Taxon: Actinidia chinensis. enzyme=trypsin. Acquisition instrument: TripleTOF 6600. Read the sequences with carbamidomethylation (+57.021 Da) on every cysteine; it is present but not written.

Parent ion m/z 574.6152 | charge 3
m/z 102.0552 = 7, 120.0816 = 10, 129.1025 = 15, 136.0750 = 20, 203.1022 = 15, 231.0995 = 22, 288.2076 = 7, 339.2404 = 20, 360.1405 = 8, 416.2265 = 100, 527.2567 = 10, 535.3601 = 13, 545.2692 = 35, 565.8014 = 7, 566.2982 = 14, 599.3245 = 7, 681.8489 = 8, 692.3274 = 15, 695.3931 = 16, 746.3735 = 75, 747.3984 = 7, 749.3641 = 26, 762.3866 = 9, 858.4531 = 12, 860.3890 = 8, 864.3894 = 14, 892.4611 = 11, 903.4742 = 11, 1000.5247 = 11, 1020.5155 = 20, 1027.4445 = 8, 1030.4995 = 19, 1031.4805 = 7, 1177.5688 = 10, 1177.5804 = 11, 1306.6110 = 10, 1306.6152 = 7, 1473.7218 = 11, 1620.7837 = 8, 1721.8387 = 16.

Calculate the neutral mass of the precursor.
1720.824 Da, found by subtracting 1.00728 from the m/z and multiplying the difference by 3.

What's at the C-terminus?
R, arginine.

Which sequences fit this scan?
KPLPVCYDGFEPSGR - 99%

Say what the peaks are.
416.2265  y4
545.2692  y5
749.3641  y7
136.0750  imm(Y)
339.2404  b3
1030.4995  b9
1721.8387  parent
695.3931  b6
692.3274  y6
864.3894  y8
535.3601  b5
858.4531  b7
1177.5688  b10
120.0816  imm(F)
527.2567  y5-H2O
1027.4445  y9
1306.6152  b11
102.0552  imm(E)

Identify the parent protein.
tyrosine--tRNA ligase (CEY00_Acc26529, A0A2R6PTU9), residues 65 to 79; the same sequence is also encoded elsewhere (other genes: 2).

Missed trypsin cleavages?
No missed sites.

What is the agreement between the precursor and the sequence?
We calculate m/z 574.6154, so the error is -0.3 ppm.

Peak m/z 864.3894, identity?
m/z 864.3894, ion y8, the last 8 residues (DGFEPSGR), charge 1+.